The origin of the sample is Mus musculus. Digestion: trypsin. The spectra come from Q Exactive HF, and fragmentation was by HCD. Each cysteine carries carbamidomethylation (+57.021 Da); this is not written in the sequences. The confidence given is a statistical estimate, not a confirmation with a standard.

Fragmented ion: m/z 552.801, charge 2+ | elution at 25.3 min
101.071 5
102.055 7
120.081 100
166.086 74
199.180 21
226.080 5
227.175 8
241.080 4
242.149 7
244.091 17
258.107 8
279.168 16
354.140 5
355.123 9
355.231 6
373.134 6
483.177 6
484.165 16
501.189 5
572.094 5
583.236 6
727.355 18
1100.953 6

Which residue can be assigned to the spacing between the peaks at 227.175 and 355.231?
Here the gap is 128.056, a match for glutamine (Q) with its residue mass of 128.059.

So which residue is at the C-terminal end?
Phenylalanine (F).

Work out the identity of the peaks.
y1 +F: 166.086
y2 +L: 279.168
b2 +LI: 227.175
b3 +Q: 355.231
b6 +ENE: 727.355
a2: 199.180
int EN-H2O: 226.080
int IQ: 242.149
int EN: 244.091
int QE: 258.107
int ENE-H2O: 355.123
int ENE: 373.134
int QENE: 501.189
imm. Q: 101.071
imm. E: 102.055
imm. F: 120.081

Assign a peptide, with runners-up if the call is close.
LIQENEVLF
Match confidence: 0.99
Other candidates: none found

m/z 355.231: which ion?
m/z 355.231 represents b3, namely the first 3 residues (LIQ), charge 1+.